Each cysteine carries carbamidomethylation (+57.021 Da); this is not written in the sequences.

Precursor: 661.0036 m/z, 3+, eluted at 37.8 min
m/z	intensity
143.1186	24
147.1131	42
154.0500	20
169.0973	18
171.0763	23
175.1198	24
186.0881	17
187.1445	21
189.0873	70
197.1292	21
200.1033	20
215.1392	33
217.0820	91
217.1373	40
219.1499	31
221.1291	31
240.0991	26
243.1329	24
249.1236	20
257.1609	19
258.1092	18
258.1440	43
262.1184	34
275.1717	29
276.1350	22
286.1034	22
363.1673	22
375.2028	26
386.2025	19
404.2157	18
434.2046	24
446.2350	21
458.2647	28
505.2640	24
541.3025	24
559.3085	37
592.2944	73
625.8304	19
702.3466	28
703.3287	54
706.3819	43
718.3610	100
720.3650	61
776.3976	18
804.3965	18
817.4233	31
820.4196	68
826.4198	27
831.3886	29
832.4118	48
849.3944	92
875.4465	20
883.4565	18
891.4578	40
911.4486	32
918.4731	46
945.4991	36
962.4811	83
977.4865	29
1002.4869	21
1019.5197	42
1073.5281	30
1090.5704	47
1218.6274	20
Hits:
* KSEITFNAQLEQSTEQK (99%)
Mods: none
Elemental formula: C84H137N23O32
Theoretical neutral mass: 1979.9800 Da
Explained intensity: 66%
Order not shown by the fragments: K1-I4
Peak identities:
y1+ 147.11
internal ST-H2O 171.08
internal NA 186.09
internal IT-CO 187.14
internal ST 189.09
internal IT-H2O 197.13
internal AQ 200.10
internal IT 215.14
internal SE 217.08
internal TF-CO 221.13
internal EQ-H2O 240.10
internal EI 243.13
internal TF 249.12
y2-H2O+ 257.16
internal EQ 258.11
y2-NH3+ 258.14
internal FN 262.12
y2+ 275.17
internal TFN 363.17
y3-H2O+ 386.20
y3+ 404.22
internal TFNA 434.20
b8++ 446.24
b4+ 458.26
y4+ 505.26
b5-H2O+ 541.30
b5+ 559.31
y5+ 592.29
y6-H2O+ 702.35
y6-NH3+ 703.33
b6+ 706.38
y6+ 720.37
b7+ 820.42
y7-H2O+ 831.39
y7+ 849.39
b8+ 891.46
y8+ 962.48
b9-NH3+ 1002.49
b9+ 1019.52
y9-NH3+ 1073.53

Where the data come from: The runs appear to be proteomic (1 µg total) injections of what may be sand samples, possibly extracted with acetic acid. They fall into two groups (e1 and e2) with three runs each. Proteolytic enzyme: trypsin. The data were collected using HCD fragmentation.